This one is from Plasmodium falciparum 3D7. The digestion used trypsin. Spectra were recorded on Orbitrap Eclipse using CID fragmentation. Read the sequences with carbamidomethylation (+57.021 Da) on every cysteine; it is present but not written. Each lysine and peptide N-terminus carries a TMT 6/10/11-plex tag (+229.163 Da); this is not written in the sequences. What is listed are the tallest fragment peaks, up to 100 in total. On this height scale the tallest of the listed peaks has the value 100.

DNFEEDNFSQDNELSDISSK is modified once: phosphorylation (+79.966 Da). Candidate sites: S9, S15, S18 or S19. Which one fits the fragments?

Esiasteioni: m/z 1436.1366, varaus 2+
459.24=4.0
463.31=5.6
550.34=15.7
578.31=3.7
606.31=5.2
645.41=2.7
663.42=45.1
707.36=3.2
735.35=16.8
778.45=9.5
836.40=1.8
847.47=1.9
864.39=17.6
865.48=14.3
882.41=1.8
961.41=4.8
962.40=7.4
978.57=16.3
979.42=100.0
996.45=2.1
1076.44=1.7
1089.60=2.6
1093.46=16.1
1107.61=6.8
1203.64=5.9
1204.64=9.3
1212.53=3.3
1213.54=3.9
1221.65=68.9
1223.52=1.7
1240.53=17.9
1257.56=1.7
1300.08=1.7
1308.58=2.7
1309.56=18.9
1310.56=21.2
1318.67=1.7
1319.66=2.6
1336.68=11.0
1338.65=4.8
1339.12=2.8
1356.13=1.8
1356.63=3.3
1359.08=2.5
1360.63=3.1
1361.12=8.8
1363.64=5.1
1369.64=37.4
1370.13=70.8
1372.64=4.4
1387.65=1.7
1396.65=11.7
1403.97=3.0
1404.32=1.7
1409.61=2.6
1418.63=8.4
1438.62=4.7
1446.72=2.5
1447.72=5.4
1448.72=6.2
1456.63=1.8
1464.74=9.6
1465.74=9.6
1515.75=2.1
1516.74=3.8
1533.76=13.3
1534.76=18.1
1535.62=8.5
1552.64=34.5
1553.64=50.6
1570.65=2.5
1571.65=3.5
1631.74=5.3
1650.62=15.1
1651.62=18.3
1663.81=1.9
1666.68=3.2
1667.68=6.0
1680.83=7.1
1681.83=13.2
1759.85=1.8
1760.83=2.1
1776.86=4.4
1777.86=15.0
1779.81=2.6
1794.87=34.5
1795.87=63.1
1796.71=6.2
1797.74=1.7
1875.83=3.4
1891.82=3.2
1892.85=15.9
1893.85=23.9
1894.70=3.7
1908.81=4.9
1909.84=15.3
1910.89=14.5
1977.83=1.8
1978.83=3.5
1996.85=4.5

With the modification on S9 there is a fit to y7 at 978.57, y9 at 1221.65 and b11 at 1650.62; with it on S15 there is not. On the basis of y4 at 663.42, y7 at 978.57 and y9 at 1221.65, the site that fits is S9, not S18. Putting the modification on S9 matches y4 at 663.42, y7 at 978.57 and y9 at 1221.65; putting it on S19 does not. The site is S9: DNFEEDNFS(ph)QDNELSDISSK.

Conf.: 99%
Fragment annotation: 459.24 b2, 463.31 y2, 550.34 y3, 578.31 a3, 606.31 b3, 645.41 y4-H2O, 663.42 y4, 707.36 a4, 735.35 b4, 778.45 y5, 836.40 a5, 847.47 y6-H2O, 864.39 b5, 865.48 y6, 961.41 b6-H2O, 962.40 b6-NH3, 978.57 y7, 979.42 b6, 1076.44 b7-NH3, 1089.60 y8-H2O, 1093.46 b7, 1107.61 y8, 1203.64 y9-H2O, 1204.64 y9-NH3, 1212.53 a8, 1213.54 a8 isotope, 1221.65 y9, 1223.52 b8-NH3, 1240.53 b8, 1309.56 b9-H3PO4, 1310.56 b9-H3PO4 isotope, 1318.67 y10-H2O, 1319.66 y10-NH3, 1336.68 y10, 1446.72 y11-H2O, 1447.72 y11-NH3, 1448.72 y11-NH3 isotope, 1464.74 y11, 1465.74 y11 isotope, 1533.76 y12-H3PO4, 1534.76 y12-H3PO4 isotope, 1552.64 b11-H3PO4, 1553.64 b11-H3PO4 isotope, 1631.74 y12, 1650.62 b11, 1651.62 b11 isotope, 1666.68 b12-H3PO4, 1667.68 b12-H3PO4 isotope, 1680.83 y13-H3PO4, 1681.83 y13-H3PO4 isotope, 1794.87 y14-H3PO4, 1795.87 y14-H3PO4 isotope, 1875.83 y14-NH3, 1892.85 y14, 1893.85 y14 isotope, 1908.81 b14-H3PO4